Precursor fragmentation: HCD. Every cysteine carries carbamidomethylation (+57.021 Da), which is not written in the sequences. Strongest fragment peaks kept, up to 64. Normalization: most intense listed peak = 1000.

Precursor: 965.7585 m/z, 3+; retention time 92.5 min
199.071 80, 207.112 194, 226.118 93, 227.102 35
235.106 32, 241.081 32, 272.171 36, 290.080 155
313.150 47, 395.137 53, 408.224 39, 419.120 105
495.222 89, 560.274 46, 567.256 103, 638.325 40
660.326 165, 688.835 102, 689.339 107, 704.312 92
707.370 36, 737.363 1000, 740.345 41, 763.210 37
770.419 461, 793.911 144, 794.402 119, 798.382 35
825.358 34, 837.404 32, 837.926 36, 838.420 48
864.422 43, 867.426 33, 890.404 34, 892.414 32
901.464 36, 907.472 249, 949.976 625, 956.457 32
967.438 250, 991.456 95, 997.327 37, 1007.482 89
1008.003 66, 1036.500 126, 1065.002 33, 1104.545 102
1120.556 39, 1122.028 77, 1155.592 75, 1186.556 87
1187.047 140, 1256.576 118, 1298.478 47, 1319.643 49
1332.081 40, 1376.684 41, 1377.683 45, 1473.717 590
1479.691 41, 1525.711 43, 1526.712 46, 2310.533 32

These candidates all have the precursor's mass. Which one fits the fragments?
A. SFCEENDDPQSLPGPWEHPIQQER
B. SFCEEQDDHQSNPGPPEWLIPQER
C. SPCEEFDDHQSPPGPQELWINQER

A - SFCEENDDPQSLPGPWEHPIQQER. Matched b and y ion counts: 20 for A, 4 for B and 0 for C.

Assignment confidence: 99%
Assignments:
* 560.274 = y4
* 770.419 = y6
* 907.472 = y7
* 1036.500 = y8
* 1319.643 = y10
* 660.326 = y10++
* 1376.684 = y11
* 688.835 = y11++
* 1473.717 = y12
* 737.363 = y12++
* 793.911 = y13++
* 901.464 = y15++
* 949.976 = y16++
* 1007.482 = y17++
* 1065.002 = y18++
* 1122.028 = y19++
* 1186.556 = y20++
* 235.106 = b2
* 395.137 = b3
* 997.327 = b8
* 207.112 = a2
* 226.118 = internal-PQ
* 290.080 = internal-CE
* 313.150 = internal-PQS
* 419.120 = internal-CEE
* 567.256 = internal-PGPWE
* 704.312 = internal-PGPWEH
* 689.339 = y11++ M+1
* 1377.683 = y11 M+1